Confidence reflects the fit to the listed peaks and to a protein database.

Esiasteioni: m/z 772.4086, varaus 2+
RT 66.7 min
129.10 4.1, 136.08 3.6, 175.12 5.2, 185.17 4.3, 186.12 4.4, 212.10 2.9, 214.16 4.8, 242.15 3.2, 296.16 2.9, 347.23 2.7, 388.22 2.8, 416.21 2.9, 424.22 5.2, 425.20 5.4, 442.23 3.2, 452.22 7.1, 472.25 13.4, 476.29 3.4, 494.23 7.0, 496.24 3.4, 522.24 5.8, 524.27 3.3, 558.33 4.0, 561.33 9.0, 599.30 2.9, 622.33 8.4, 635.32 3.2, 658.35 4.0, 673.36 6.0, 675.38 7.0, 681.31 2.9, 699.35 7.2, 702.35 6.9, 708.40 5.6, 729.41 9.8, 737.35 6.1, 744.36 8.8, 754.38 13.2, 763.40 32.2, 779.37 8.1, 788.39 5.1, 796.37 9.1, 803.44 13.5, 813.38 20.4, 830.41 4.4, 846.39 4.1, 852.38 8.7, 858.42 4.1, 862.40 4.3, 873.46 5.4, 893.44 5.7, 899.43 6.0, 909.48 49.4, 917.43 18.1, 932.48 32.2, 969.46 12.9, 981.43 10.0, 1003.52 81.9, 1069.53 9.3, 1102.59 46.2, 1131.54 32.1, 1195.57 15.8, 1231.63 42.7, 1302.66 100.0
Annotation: 175.12 [y1] | 476.29 [y4] | 675.38 [y6] | 803.44 [y7] | 932.48 [y8] | 1003.52 [y9] | 1102.59 [y10] | 1231.63 [y11] | 1302.66 [y12] | 242.15 [b2] | 442.23 [b4] | 658.35 [y6-NH3] | 296.16 [b3-NH3] | 424.22 [b4-H2O] | 425.20 [b4-NH3] | 524.27 [b5-NH3] | 214.16 [a2] | 763.40 [prec-H2O++]
Potential peptides: {"QIAEVAEQAQTLSR": 0.99}
Bonds covered: 9 of 13; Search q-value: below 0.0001; Protein match: Conserved oligomeric Golgi complex subunit 6 (BN1205_064900, V4ZJ50); Residues: 185-198; Observed mass: 1542.803 Da; Order not fixed by the main ion series: Q1-I2, A9-Q10, T11-S13

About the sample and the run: The study covers Homo sapiens and Toxoplasma gondii RH. Infected human fibroblasts were lysed in cell lysis buffer. Proteins were stacked on a NuPAGE gel and digested in-gel with trypsin. NanoLC-MS/MS used a 200 cm µPAC column, a 360-min gradient and a Q Exactive HF. The protease used was trypsin. Data acquired on Q Exactive HF.